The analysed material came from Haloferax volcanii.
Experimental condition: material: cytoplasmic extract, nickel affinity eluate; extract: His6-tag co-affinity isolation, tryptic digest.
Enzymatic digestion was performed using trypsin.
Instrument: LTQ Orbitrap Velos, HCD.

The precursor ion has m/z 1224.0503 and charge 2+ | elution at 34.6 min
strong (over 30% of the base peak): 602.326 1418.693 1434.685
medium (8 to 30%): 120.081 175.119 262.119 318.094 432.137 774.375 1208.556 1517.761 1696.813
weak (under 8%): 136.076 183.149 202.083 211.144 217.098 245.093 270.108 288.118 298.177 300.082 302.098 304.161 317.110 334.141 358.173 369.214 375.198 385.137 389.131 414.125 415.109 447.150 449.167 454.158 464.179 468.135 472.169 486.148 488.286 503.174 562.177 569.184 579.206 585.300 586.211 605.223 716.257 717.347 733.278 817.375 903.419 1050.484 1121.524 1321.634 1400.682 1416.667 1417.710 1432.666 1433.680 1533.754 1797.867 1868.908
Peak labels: 120.081 = imm. F; 136.076 = imm. Y; 175.119 = y(1); 202.083 = internal NS; 245.093 = b(2)-17; 262.119 = b(2); 270.108 = internal DAT-18; 288.118 = internal DAT; 300.082 = internal SDD-18; 302.098 = internal DDA; 304.161 = y(2); 317.110 = internal NSD; 318.094 = internal SDD; 334.141 = internal FEG; 358.173 = y(3)-17; 375.198 = y(3); 389.131 = internal SDDA; 432.137 = internal NSDD; 447.150 = b(4)-17; 449.167 = internal FEGD; 464.179 = b(4); 488.286 = y(4); 562.177 = b(5)-17; 579.206 = b(5); 585.300 = y(5)-17; 602.326 = y(5); 717.347 = y(6); 733.278 = b(7)-18; 774.375 = y(7); 903.419 = y(8); 1050.484 = y(9); 1121.524 = y(10); 1208.556 = y(11); 1321.634 = y(12); 1416.667 = y(13)-18; 1434.685 = y(13); 1533.754 = y(14); 1696.813 = y(15); 1797.867 = y(16); 1868.908 = y(17)
Assignment: FNSDDATYVP[Oxidation]ISAFEGDNIAER
Est. probability: 0.30
Measured neutral mass: 2446.086 Da